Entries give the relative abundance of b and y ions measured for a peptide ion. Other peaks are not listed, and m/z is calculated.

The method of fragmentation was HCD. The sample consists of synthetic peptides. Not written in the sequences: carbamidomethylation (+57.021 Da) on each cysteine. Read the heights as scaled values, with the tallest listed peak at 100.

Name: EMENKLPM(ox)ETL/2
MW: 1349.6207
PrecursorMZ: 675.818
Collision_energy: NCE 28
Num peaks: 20
132.102 18 y1
233.150 45 y2
261.090 19 b2
362.192 3 y3
390.133 5 b3
495.225 2 b8 2+
504.176 4 b4
509.228 5 y4
559.746 2 b9 2+
606.280 100 y5
610.270 6 b10 2+
632.271 9 b5
719.364 14 y6
745.355 40 b6
842.408 2 b7
847.459 11 y7
961.502 16 y8
989.443 5 b8
1090.545 19 y9
1118.486 7 b9

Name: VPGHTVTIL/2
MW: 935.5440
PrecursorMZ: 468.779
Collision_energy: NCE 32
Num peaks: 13
132.102 100 y1
197.128 5 b2
245.186 26 y2
246.632 4 b5 2+
296.166 3 b6 2+
346.690 9 b7 2+
391.209 15 b4
419.245 2 y8 2+
492.257 43 b5
591.325 25 b6
692.373 60 b7
805.457 13 b8
837.483 6 y8

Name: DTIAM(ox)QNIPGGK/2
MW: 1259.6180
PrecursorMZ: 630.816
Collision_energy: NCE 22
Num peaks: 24
147.113 1 y1
204.134 2 y2
217.082 5 b2
261.156 4 y3
330.166 8 b3
358.208 100 y4
401.203 8 b4
430.718 3 y8 2+
466.237 10 y9 2+
471.293 4 y5
522.779 19 y10 2+
548.238 5 b5
573.303 1 y11 2+
585.336 6 y6
676.297 3 b6
713.394 9 y7
790.340 5 b7
860.429 16 y8
903.424 47 b8
931.467 29 y9
1000.477 2 b9
1044.551 3 y10
1057.498 1 b10
1114.520 1 b11

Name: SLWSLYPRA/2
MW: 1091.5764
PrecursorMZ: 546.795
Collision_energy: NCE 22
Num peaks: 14
201.123 23 b2
246.156 1 y2
343.209 22 y3
387.203 19 b3
446.737 100 y7 2+
474.235 9 b4
502.272 1 b8 2+
503.279 2 y8 2+
506.272 53 y4
587.319 5 b5
619.356 29 y5
706.388 72 y6
750.382 4 b6
892.468 58 y7

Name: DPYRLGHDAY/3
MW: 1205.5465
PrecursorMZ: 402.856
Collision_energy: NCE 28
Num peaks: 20
182.081 69 y1
213.087 5 b2
253.118 7 y2
266.629 2 b4 2+
323.171 1 b5 2+
368.145 1 y3
416.209 8 y7 2+
420.212 100 b7 2+
477.725 51 b8 2+
497.741 42 y8 2+
513.244 16 b9 2+
532.251 3 b4
546.267 27 y9 2+
562.226 2 y5
645.336 1 b5
675.310 2 y6
702.357 4 b6
831.411 2 y7
839.416 2 b7
994.474 1 y8